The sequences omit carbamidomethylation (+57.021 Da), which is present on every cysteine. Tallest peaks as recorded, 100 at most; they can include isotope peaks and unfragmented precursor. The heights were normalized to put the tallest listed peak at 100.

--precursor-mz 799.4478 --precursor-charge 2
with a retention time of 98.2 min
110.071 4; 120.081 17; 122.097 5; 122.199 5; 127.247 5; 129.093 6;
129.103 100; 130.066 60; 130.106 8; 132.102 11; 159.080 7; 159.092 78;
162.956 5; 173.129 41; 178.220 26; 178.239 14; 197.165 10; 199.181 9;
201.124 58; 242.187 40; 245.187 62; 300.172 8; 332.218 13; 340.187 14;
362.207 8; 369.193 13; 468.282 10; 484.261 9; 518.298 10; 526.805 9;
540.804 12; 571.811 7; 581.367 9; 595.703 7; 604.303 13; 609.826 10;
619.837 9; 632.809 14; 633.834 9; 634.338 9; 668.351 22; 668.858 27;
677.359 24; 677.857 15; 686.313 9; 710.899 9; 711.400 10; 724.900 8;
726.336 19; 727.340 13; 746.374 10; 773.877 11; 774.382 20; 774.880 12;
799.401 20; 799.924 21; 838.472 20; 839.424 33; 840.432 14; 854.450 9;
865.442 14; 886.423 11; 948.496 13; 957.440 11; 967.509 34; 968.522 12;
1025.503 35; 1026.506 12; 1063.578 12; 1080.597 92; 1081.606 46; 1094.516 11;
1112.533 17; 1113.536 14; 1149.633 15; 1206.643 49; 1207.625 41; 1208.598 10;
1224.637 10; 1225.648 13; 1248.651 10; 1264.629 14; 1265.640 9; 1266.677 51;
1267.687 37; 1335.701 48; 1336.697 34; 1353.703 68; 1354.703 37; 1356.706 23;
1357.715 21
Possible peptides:
* LKPELAGEELWSLL 0.99
Chemical formula: C75H120N16O22
Cleavages seen: 9 of 13
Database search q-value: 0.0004
Peptide ends: one end was not made by the enzyme
Order not fixed by the main ion series: L1-K2, P3-E4, A6-E8
Annotation:
132.102,y1
159.092,immonium W
173.129,int SL-CO
201.124,int SL
242.187,b2
245.187,y2
300.172,int LW
332.218,y3
340.187,int PEL
468.282,b4
484.261,b9²⁺
518.298,y4
540.804,b10²⁺
581.367,b5
633.834,b11²⁺
634.338,b11²⁺ 13C
668.351,b12-H2O²⁺
668.858,b12-H2O²⁺ 13C
677.359,b12²⁺
677.857,b12²⁺ 13C
724.900,b13-H2O²⁺
838.472,b8
967.509,b9
1063.578,b10-NH3
1080.597,b10
1081.606,b10 13C
1248.651,b11-H2O
1266.677,b11
1267.687,b11 13C
1335.701,b12-H2O
1336.697,b12-H2O 13C
1353.703,b12
1354.703,b12 13C
1356.706,y12
1357.715,y12 13C

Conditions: Digestion protease: trypsin. Fragment spectra were generated by HCD and measured on Orbitrap Fusion Lumos.